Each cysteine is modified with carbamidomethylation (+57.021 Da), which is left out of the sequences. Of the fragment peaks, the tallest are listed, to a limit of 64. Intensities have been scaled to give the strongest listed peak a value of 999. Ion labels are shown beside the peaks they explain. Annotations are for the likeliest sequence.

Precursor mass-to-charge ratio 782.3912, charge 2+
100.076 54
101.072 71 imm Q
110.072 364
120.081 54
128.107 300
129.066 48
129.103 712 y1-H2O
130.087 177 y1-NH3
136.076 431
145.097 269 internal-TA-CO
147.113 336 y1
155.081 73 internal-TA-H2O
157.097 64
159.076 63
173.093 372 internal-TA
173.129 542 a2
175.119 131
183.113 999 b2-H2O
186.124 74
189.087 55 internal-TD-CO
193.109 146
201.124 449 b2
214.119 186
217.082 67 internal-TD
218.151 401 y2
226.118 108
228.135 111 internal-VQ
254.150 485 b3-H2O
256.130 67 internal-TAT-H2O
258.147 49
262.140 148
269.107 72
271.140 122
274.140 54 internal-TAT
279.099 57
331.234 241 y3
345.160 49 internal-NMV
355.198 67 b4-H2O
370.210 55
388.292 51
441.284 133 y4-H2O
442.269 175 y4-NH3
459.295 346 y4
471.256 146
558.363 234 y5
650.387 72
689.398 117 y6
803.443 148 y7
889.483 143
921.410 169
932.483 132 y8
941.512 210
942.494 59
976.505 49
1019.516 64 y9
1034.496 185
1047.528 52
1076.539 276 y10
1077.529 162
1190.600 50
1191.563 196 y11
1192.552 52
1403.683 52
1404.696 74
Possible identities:
1) VTATDGSENMVQIAK [very high]
Elemental formula: C64H110N18O25S
Calculated mass: 1562.7610 Da
Error: +4.4 ppm
Cleavages seen: 12 of 14
Source protein: Methyltransferase type 11 domain-containing protein (NCU08183, Q7S4B0)
Position in protein: 78-92
Order taken from the database: V1-T2, A3-T4

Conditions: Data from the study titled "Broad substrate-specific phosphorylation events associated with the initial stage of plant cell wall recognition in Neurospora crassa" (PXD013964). Taxon: Neurospora crassa. Conditions of this sample: strain: FGSC 2489; genotype: wild type; medium: Vogel's salts, pre-grown on 2% sucrose; treatment: cellobiose; dose: 0.5%; time: 2 minute. Cleaved with trypsin. Run on Q Exactive.